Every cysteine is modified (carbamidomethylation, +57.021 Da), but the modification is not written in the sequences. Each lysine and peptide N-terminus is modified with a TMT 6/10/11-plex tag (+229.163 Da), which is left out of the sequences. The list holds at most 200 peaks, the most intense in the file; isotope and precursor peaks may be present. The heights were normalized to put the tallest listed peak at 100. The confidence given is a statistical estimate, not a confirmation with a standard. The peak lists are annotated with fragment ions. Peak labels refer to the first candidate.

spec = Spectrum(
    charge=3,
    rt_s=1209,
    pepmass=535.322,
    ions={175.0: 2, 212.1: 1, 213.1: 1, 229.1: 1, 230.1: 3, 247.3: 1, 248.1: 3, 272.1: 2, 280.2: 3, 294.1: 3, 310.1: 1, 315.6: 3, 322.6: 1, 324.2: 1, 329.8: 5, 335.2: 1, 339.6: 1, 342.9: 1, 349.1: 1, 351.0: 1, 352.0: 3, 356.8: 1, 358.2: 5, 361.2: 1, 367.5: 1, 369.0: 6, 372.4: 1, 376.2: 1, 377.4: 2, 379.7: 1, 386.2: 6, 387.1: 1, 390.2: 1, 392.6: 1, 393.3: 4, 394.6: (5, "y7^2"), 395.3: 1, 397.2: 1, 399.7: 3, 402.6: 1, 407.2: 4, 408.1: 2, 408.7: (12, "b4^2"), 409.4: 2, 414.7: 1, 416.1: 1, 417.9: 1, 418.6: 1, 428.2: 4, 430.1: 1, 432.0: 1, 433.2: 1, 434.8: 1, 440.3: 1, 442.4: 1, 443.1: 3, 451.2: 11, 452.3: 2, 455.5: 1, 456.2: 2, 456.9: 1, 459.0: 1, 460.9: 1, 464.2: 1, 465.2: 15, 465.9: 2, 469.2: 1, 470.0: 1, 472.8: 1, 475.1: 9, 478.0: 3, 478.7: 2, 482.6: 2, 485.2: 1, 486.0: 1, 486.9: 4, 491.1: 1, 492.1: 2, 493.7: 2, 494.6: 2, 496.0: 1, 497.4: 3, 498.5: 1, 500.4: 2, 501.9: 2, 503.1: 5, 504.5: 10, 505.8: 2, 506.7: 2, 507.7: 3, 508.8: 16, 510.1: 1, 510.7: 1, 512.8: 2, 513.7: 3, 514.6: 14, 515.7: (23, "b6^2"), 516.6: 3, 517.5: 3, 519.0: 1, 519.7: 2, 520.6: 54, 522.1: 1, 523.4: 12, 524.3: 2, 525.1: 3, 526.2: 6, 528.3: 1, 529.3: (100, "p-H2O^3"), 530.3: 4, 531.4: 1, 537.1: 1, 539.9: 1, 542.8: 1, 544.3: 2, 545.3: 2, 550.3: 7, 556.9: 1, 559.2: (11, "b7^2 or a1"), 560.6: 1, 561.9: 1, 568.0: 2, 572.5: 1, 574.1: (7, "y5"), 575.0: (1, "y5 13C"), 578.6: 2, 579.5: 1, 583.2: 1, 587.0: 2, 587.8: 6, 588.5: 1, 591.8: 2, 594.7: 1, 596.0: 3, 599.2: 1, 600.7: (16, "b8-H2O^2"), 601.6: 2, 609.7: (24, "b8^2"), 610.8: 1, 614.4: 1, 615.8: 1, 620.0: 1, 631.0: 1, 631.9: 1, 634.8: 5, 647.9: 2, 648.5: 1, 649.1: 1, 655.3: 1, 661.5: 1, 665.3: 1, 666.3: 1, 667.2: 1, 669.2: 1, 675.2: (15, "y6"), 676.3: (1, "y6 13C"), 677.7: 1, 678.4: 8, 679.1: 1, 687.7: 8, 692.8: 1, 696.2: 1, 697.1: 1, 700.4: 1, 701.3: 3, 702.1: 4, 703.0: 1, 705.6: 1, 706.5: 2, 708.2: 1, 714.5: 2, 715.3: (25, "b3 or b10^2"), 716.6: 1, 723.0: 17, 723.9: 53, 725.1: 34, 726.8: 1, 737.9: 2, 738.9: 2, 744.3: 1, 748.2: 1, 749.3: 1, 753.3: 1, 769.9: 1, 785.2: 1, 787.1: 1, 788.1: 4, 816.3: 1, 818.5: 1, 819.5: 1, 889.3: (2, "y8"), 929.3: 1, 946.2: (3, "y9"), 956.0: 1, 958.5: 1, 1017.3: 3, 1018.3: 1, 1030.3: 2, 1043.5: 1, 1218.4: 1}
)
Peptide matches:
1) KAGTITSTPNR | 0.99
Modifications: only the fixed ones
Monoisotopic mass: 1602.9459 Da
Matched intensity: 31%
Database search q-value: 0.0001
From protein: Protein phosphatase 1H (Ppm1h, Q3UYC0)
Position in protein: 106-116
Organism: Mus musculus

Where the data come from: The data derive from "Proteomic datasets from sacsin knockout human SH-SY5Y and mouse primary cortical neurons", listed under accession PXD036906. The material is from Mus musculus. The digest was prepared with trypsin. Acquired with CID fragmentation. Fragment m/z values are accurate only to about 0.5.